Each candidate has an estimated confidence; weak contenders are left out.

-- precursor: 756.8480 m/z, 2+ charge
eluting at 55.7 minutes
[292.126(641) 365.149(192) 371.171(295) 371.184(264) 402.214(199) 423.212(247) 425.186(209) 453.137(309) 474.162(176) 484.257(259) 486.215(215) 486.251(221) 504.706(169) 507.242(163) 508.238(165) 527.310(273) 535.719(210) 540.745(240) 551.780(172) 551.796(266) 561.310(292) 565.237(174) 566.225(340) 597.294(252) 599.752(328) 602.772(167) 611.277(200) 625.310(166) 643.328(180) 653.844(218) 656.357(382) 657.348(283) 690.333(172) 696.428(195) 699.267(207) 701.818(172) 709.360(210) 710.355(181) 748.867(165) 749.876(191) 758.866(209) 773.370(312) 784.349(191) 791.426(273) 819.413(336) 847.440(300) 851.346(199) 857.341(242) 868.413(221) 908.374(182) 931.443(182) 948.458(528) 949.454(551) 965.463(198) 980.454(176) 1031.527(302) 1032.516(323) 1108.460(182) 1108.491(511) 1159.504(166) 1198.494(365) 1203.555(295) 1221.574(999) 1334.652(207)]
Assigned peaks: y2 (292.126), y4 (565.237), y6 (857.341), b4 (486.251), b6 (656.357), b7 (819.413), b8 (948.458), b9 (1108.491), b10 (1221.574), b11 (1334.652), b8-17 (931.443), b10-18 (1203.555), b10-17^2 (602.772), a7 (791.426), int(YEC(cam)) (453.137), int(LYEC(cam)) (566.225), b8 13C (949.454)
Best match: EKLDGLYEC(cam)ILC(cam) (99%)
Theoretical neutral mass: 1511.7000 Da
Bond coverage: 7 of 11
Precursor neutral mass: 1511.681 Da
Order taken from the database: E1-D4, G5-L6

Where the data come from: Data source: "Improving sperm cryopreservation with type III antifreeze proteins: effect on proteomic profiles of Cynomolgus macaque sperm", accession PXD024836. Protease for the digest: trypsin. Instrument of acquisition: timsTOF Pro.